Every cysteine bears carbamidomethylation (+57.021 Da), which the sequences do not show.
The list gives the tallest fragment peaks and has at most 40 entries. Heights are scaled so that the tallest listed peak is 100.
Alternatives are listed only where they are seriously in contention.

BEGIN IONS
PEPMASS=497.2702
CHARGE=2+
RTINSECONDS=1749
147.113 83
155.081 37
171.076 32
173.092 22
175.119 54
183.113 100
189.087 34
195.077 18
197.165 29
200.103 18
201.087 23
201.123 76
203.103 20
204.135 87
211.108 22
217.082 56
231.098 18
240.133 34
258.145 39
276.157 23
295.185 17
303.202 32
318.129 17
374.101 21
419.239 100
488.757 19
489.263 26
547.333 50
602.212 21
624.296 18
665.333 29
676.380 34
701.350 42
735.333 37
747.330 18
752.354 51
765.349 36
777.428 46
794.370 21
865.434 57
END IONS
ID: KIQNSFEK
Assignment confidence: very high
Chemical formula: C44H72N12O14
Monoisotopic mass: 992.5291 Da
Error: -3.3 ppm
Matched intensity: 24%
Bonds covered: 5 of 7
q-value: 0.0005
Source protein: Glycogen debranching enzyme (Agl, A6HVA9)
Position in protein: 1330-1337
Protein's organism: Rattus norvegicus
Peak identities: y1 (147.113), y2-H2O (258.145), y2 (276.157), precursor-NH3++ (488.757), y5 (624.296), b6-NH3 (701.350), y6-NH3 (735.333), y6 (752.354), y7 (865.434)

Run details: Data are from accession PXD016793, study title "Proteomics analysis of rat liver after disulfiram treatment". The origin of the sample is Rattus norvegicus. Sample details: strain: Sprague-Dawley; material: liver; treatment: disulfiram; dose: 100 mg/kg body weight; medium: standard diet; time: 12 weeks. enzyme=trypsin. Spectra were recorded on Q Exactive using HCD fragmentation.